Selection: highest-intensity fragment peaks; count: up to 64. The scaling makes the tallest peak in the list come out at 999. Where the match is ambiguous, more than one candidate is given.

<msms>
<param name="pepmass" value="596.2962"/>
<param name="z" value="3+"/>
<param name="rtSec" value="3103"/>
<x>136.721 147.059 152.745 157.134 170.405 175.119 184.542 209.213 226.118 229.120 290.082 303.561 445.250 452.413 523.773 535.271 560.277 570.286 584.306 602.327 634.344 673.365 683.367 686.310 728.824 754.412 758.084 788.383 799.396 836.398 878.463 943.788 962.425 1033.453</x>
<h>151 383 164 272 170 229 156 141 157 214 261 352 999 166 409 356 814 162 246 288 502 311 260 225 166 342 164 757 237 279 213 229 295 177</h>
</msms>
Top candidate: LAAEGAAVAAC[Propionamide]DLDGAAAR [0.99]
Chemical formula: C73H123N23O27S
Monoisotopic mass: 1785.8679 Da
Error: -0.7 ppm
Matched intensity: 51%
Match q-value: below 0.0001
Source protein: (3R)-3-hydroxyacyl-CoA dehydrogenase (HSD17B8, A0AAF6DLJ3)
Residues: 29-47
Species: Bos taurus
Measured neutral mass: 1785.867 Da
Residues the ladder does not order: L1-A7, G15-A18
What each peak is:
175.119	y1+
445.250	y5+
560.277	y6+
673.365	y7+
788.383	y8+
962.425	y9+
1033.453	y10+
584.306	b7+
683.367	b8+
754.412	b9+
157.134	a2+
229.120	internal DL
290.082	internal C[Propionamide]D

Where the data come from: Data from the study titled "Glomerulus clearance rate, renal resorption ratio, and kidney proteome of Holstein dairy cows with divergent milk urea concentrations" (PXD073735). The material is from Bos taurus. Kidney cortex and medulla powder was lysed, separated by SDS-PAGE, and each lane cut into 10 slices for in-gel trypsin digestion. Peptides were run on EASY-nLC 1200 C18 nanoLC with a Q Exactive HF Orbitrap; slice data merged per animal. Recorded for this sample: strain: German Holstein; material: kidney cortex and medulla; medium: total mixed ration, 15% crude protein. Proteins were digested with trypsin. Spectra from Q Exactive HF.